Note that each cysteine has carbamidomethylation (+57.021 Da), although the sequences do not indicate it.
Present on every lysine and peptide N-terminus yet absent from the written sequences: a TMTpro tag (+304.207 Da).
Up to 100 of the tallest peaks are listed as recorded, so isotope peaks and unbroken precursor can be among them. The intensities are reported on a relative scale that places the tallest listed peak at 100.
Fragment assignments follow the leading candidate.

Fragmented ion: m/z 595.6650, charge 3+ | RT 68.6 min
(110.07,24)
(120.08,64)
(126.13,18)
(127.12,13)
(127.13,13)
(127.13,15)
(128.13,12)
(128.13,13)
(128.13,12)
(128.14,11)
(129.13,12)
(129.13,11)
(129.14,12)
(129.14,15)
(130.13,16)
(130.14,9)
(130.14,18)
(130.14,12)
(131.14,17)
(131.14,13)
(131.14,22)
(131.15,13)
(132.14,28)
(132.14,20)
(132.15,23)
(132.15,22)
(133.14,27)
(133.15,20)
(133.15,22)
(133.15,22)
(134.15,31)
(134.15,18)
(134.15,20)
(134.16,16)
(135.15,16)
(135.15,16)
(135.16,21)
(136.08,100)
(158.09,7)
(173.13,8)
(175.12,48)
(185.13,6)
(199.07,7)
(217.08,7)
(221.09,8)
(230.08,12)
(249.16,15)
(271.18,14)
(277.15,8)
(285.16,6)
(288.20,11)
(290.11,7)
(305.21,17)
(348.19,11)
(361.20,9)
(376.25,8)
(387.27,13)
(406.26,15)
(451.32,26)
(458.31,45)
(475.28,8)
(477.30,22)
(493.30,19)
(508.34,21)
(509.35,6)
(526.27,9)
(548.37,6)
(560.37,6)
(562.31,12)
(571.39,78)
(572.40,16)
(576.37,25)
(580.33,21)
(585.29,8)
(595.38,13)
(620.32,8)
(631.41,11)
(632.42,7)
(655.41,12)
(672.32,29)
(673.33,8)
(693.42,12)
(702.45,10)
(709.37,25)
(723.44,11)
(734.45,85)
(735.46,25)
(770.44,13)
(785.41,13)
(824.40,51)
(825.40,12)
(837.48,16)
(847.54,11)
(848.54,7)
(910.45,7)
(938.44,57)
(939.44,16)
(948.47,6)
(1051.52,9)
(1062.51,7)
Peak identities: 175.12 y1, 288.20 y2, 387.27 y3, 458.31 y4, 571.39 y5, 734.45 y6, 847.54 y7, 406.26 b1, 493.30 b2, 580.33 b3, 709.37 b4, 824.40 b5, 938.44 b6, 1051.52 b7, 158.09 y1-NH3, 271.18 y2-NH3, 475.28 b2-H2O, 562.31 b3-H2O, 910.45 a6, 185.13 int. LA, 199.07 int. SE-H2O, 217.08 int. SE, 230.08 int. DN, 249.16 int. LY-CO, 277.15 int. LY, 348.19 int. YLA, 136.08 imm Y, 305.21 tag ion, 126.13 reporter ion, 127.12 reporter ion, 127.13 reporter ion, 127.13 reporter ion, 128.13 reporter ion, 128.13 reporter ion, 128.13 reporter ion, 128.14 reporter ion, 129.13 reporter ion, 129.13 reporter ion, 129.14 reporter ion, 129.14 reporter ion, 130.13 reporter ion, 130.14 reporter ion, 130.14 reporter ion, 130.14 reporter ion, 131.14 reporter ion, 131.14 reporter ion, 131.14 reporter ion, 131.15 reporter ion, 132.14 reporter ion, 132.14 reporter ion, 132.15 reporter ion, 132.15 reporter ion, 133.14 reporter ion, 133.15 reporter ion, 133.15 reporter ion, 133.15 reporter ion, 134.15 reporter ion, 134.15 reporter ion, 134.15 reporter ion, 134.16 reporter ion, 135.15 reporter ion, 135.15 reporter ion, 135.16 reporter ion, 572.40 y5 isotope, 735.46 y6 isotope, 825.40 b5 isotope, 848.54 y7 isotope, 939.44 b6 isotope
Best match: TSSEDNLYLAVLR
Confidence in the match: very high, 99%
Protein: Isoform 4 of Plectin (PLEC, Q15149-4) | Position in protein: 19-31 | Residues the ladder does not order: none

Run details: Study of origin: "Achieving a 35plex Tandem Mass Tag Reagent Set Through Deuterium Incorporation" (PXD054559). Material from Homo sapiens was analysed. Experimental condition: material: cells. Digestion was done with trypsin. Fragmentation was carried out by HCD.